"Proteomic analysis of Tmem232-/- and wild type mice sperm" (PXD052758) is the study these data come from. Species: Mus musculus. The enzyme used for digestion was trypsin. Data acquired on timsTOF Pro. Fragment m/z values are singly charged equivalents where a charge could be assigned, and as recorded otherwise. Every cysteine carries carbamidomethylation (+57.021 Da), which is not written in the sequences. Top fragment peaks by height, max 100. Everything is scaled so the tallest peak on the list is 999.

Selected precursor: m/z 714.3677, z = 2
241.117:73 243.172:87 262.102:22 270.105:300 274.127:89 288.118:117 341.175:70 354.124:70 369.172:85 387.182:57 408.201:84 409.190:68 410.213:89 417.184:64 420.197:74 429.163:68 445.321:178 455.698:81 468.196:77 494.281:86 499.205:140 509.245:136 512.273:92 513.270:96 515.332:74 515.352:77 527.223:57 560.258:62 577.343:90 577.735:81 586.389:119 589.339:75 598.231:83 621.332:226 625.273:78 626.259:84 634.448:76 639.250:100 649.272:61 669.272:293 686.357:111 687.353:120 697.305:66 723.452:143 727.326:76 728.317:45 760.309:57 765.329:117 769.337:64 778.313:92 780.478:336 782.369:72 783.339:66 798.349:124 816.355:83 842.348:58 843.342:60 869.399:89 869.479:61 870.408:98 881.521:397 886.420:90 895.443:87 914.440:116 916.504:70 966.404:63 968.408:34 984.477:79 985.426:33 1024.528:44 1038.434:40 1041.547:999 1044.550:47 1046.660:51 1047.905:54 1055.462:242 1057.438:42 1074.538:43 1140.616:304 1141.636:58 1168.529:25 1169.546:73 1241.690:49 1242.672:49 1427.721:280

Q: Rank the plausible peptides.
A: GETVCTGHAAAILK
Posterior probability: 99%
Lower-ranked matches: none

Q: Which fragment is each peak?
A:
y5: 515.352
y6: 586.389
y7: 723.452
y8: 780.478
y9: 881.521
y10: 1041.547
y11: 1140.616
y12: 1241.690
y12++: 621.332
b3: 288.118
b4: 387.182
b8: 842.348
b11: 1055.462
b12: 1168.529
y2-NH3: 243.172
y10-NH3: 1024.528
y10-H2O++: 512.273
b3-H2O: 270.105
b4-H2O: 369.172
b10-H2O: 966.404
parent: 1427.721

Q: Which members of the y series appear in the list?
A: y5, y6, y7, y8, y9, y10, y11 and y12.

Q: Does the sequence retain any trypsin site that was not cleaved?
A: None.

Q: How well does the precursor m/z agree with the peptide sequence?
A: Calculated m/z 714.3692 implies an error of -2.1 ppm.

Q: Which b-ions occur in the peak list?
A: b3, b4, b8, b11 and b12.